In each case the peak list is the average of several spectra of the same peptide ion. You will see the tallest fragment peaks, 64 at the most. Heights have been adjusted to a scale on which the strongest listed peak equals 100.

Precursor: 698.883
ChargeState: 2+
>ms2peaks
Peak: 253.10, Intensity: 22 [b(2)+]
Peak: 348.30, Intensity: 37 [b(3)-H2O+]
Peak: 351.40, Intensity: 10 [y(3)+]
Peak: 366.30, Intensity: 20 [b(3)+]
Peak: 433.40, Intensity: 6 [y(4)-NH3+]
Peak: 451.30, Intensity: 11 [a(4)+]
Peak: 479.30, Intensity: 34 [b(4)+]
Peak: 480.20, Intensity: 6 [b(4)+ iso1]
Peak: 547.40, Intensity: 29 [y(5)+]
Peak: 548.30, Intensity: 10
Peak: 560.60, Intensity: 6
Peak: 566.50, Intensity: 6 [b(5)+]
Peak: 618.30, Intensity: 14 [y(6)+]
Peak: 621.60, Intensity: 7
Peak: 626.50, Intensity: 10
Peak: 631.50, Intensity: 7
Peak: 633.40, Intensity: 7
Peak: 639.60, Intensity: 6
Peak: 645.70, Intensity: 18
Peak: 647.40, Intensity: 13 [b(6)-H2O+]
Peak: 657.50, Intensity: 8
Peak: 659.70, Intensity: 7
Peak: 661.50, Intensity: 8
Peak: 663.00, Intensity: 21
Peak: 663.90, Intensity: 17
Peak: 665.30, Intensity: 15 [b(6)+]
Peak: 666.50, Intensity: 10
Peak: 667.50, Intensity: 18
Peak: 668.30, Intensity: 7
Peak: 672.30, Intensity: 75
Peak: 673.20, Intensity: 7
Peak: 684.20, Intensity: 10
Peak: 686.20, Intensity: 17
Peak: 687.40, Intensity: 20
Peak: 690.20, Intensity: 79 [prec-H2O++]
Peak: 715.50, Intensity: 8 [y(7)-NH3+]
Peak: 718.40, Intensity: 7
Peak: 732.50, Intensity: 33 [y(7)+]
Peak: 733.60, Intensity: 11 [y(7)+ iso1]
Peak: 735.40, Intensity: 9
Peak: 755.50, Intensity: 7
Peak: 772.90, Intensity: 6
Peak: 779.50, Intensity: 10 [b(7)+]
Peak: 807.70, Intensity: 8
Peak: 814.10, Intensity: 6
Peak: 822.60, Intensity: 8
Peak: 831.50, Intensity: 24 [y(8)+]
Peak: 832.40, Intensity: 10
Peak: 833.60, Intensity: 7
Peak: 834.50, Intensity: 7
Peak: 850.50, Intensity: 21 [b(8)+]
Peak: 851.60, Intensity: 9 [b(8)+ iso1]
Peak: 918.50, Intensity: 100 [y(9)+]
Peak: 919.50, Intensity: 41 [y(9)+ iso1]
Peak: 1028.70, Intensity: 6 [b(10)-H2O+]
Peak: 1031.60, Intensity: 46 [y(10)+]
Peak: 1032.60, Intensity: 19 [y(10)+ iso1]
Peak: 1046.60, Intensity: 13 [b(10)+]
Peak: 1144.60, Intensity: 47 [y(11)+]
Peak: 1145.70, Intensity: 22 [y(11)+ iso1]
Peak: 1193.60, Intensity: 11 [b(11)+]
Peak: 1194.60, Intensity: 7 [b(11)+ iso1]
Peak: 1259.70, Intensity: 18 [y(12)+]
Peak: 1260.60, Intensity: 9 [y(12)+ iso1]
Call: HDLISVNAPVFGK
Certainty: confident, 99%
Modifications: none; Monoisotopic mass: 1395.7510 Da; Explained intensity: 67%; Bond coverage: 10 of 12; Protein match: Uncharacterized protein C18G6.12c (SPAC18G6.12c, Q10111); Residues: 24-36; Organism: Schizosaccharomyces pombe

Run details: The sample was obtained from Schizosaccharomyces pombe. Fragmented by CID. Low-resolution MS/MS; allow 0.5 m/z on fragment masses.